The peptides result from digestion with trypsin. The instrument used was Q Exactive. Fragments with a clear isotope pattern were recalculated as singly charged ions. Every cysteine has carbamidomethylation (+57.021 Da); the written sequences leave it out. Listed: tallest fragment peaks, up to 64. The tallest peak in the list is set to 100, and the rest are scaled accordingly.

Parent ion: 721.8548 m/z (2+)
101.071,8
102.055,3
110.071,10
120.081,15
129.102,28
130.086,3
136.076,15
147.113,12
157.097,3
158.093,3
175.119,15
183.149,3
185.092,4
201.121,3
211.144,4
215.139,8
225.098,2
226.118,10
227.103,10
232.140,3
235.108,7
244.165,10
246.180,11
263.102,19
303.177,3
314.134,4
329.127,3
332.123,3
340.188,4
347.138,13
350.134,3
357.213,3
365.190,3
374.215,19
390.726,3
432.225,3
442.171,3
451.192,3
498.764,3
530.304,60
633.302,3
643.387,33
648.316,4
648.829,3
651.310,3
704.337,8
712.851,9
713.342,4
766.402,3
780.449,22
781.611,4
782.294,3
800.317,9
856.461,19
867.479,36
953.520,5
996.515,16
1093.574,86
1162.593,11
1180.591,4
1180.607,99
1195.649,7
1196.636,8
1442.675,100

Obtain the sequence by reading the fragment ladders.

Precursor record: m/z 721.8548 | charge 2+ | neutral mass 1441.695 Da.

With water plus a proton (19.018) as the starting point, the y ladder from the C-terminus reads:
y1 175.119: +156.101 = R
y2 303.177: +128.058 = Q
y3 374.215: +71.038 = A
y? 530.304: +156.089 = perhaps R, or G + V (order unknown)
y? 643.387: +113.083 = L/I
y? 780.449: +137.062 = H
y? 867.479: +87.030 = S
y? 996.515: +129.036 = E
y? 1093.574: +97.059 = P
y? 1180.607: +87.033 = S
Delta (MH+ - last y): 262.10 = perhaps D + F, or M + M (order unknown)

b-ion ladder, read starting at the N-terminus, from a single proton (1.007):
b2 263.102: +262.095 = perhaps D + F, or M + M (order unknown)
b3 350.134: +87.032 = S
b? 800.317: +450.183 = a stretch of undetermined residues

Together the steps give (262.095 Da)SPESHL(156.089 Da)AQR, with each open stretch written as its mass. L is written for L/I.

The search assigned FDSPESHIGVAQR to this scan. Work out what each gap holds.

FD weighs 262.095, for the gap of 262.095.
GV weighs 156.090, for the gap of 156.089.
Peptide mass: 1441.695 Da (calculated).

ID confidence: 0.99
Peak labels:
imm. Q 101.071
imm. E 102.055
imm. H 110.071
imm. F 120.081
GV-CO internal 129.102
GV internal 157.097
y1-NH3 158.093
y1 175.119
SP internal 185.092
SH internal 225.098
PE internal 227.103
a2 235.108
b2 263.102
y2 303.177
SPE internal 314.134
b3-H2O 332.123
b3 350.134
y3 374.215
y7++ 390.726
PESH internal 451.192
y9++ 498.764
y5 530.304
y6 643.387
y12++ 648.316
precursor-H2O++ 712.851
precursor-NH3++ 713.342
y7 780.449
b7 800.317
y8 867.479
y9 996.515
y10 1093.574
y11-H2O 1162.593
y11 1180.607